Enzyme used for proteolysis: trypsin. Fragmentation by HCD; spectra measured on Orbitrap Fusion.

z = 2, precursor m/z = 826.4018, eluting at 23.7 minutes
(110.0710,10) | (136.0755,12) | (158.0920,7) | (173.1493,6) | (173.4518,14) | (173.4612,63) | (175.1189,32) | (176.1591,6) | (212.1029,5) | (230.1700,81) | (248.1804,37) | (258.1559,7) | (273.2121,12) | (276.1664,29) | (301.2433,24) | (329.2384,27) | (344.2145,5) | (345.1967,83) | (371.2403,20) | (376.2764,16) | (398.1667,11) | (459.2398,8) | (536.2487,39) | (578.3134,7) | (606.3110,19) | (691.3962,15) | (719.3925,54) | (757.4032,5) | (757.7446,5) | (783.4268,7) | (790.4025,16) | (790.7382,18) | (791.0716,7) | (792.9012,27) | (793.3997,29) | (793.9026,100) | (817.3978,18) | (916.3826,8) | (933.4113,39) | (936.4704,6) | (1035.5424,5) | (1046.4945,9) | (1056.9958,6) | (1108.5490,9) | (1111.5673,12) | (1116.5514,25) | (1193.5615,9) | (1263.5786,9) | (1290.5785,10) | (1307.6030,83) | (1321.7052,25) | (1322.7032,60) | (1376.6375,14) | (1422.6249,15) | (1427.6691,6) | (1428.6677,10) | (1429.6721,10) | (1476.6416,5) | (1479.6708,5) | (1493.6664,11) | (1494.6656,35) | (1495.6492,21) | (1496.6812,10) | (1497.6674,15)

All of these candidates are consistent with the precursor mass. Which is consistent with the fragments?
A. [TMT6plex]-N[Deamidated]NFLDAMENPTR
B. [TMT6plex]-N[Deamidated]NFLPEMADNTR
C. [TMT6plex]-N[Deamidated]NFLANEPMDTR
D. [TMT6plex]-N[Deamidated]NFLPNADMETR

D. Count of matched b and y ions: 11 for A, 11 for B, 11 for C and 13 for D.

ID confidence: 99%
Marked peaks: y1 at 175.1189, y2 at 276.1664, y4 at 536.2487, y8 at 933.4113, y9 at 1046.4945, y10 at 1193.5615, y11 at 1307.6030, b1 at 345.1967, b2 at 459.2398, b3 at 606.3110, b4 at 719.3925, b8 at 1116.5514, b10 at 1376.6375, y1-NH3 at 158.0920, y2-H2O at 258.1559, y8-NH3 at 916.3826, y11-NH3 at 1290.5785, a3 at 578.3134, a4 at 691.3962, prec-H2O++ at 817.3978, PNAD internal at 398.1667, tag ion at 230.1700